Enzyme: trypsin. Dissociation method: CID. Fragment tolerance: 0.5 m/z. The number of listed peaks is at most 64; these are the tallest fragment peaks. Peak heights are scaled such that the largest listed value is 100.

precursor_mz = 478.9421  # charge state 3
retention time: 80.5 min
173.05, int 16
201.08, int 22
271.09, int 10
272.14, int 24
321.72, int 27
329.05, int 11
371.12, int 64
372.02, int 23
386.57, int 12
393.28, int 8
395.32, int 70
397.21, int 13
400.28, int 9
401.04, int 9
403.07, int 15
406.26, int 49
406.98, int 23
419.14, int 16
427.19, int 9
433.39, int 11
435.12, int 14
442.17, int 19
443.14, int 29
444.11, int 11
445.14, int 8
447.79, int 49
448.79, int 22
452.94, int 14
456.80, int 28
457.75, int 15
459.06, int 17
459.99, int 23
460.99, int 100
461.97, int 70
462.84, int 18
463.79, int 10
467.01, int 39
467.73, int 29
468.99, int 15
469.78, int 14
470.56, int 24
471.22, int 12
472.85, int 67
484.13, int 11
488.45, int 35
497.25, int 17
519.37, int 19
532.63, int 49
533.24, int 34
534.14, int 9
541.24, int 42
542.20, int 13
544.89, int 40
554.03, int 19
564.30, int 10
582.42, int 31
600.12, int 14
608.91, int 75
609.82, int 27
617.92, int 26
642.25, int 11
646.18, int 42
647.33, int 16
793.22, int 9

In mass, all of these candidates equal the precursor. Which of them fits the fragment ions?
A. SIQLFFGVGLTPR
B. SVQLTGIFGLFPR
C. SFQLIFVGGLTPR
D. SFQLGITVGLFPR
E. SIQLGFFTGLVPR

SIQLGFFTGLVPR, choice E. Matching b and y ions: 10 for A, 3 for B, 2 for C, 6 for D and 17 for E.

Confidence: 0.99
Fragment matches: y2 (272.14); y3 (371.12); y4 (484.13); y5 (541.24); y6 (642.25); y6++ (321.72); y7++ (395.32); y8++ (468.99); y9++ (497.25); y10++ (554.03); y11++ (617.92); b2 (201.08); b3 (329.05); b4 (442.17); b6 (646.18); b7 (793.22); b7++ (397.21); b8++ (447.79); b10++ (532.63); b11++ (582.42); a2 (173.05); prec-H2O+++ (472.85); y3 isotope (372.02); y5 isotope (542.20); b6 isotope (647.33)